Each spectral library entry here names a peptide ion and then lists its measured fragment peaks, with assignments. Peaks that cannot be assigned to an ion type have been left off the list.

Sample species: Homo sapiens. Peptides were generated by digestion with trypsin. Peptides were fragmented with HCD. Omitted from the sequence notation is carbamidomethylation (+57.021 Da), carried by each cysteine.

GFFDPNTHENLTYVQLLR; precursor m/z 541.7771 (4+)
101.071 / 5 = immonium Q
102.055 / 6 = immonium E
110.071 / 7 = immonium H
120.081 / 100 = immonium F
136.076 / 64 = immonium Y
158.092 / 4 = y1-NH3
175.119 / 18 = y1
177.102 / 55 = a2
197.128 / 5 = internal LT-H2O
199.180 / 5 = internal LL-CO
205.097 / 14 = b2
212.103 / 4 = internal PN
215.139 / 7 = internal LT
227.175 / 3 = internal LL
228.134 / 6 = internal NL
235.107 / 9 = internal FD-CO
235.143 / 5 = internal YV-CO
242.149 / 3 = internal QL
263.102 / 8 = internal FD
263.139 / 6 = internal YV
271.176 / 4 = y2-NH3
288.202 / 9 = y2
401.287 / 15 = y3
450.207 / 3 = internal PNTH
512.318 / 8 = y4-NH3
529.345 / 31 = y4
579.250 / 5 = internal PNTHE
628.413 / 15 = y5
693.290 / 9 = internal PNTHEN
791.477 / 12 = y6
849.454 / 3 = y14²⁺
892.529 / 4 = y7
Confidence in the match: 99%

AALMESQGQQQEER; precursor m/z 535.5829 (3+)
115.087 / 69 = a2
143.082 / 59 = b2
175.119 / 68 = y1
256.166 / 77 = b3
304.161 / 60 = y2
336.158 / 15 = y5-H2O²⁺
433.204 / 59 = y3
543.254 / 16 = y4-H2O
544.239 / 18 = y4-NH3
561.263 / 83 = y4
671.315 / 22 = y5-H2O
672.296 / 42 = y5-NH3
689.321 / 100 = y5
817.382 / 23 = y6
857.377 / 36 = y7-NH3
874.401 / 80 = y7
1089.488 / 25 = y9
Confidence in the match: 99%